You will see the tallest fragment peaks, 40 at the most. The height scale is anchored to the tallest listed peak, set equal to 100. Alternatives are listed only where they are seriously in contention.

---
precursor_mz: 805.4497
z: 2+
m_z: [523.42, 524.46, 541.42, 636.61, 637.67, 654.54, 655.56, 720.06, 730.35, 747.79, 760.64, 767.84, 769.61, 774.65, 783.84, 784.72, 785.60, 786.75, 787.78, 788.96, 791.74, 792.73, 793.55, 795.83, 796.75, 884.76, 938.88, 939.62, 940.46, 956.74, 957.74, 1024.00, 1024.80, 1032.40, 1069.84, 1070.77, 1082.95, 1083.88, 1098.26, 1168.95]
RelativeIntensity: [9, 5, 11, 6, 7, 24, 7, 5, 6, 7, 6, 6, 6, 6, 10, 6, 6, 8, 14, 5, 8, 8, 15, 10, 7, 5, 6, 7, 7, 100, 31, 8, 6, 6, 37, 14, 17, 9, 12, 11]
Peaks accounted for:
  523.42 b5-18
  541.42 b5
  636.61 b6-18
  637.67 b6-17
  654.54 b6
  655.56 b6 iso1
  939.62 y8-17
  956.74 y8
  957.74 y8 iso1
  1069.84 y9
  1070.77 y9 iso1
  1168.95 y10
Putative IDs:
1. EALQVLPQDTVQLR (60%)
2. other (40%)

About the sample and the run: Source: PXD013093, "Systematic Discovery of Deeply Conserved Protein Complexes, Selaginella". organism=Selaginella moellendorffii. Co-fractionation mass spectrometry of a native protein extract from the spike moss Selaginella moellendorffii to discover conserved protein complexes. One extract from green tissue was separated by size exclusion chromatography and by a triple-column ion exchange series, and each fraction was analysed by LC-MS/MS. Experimental condition: run type: fraction series; material: green tissue; extract: native protein extract, size exclusion chromatography; fraction: SEC fraction 23. Digestion enzyme: trypsin. Instrument | Orbitrap Fusion Lumos. Fragment m/z values are accurate only to about 0.5.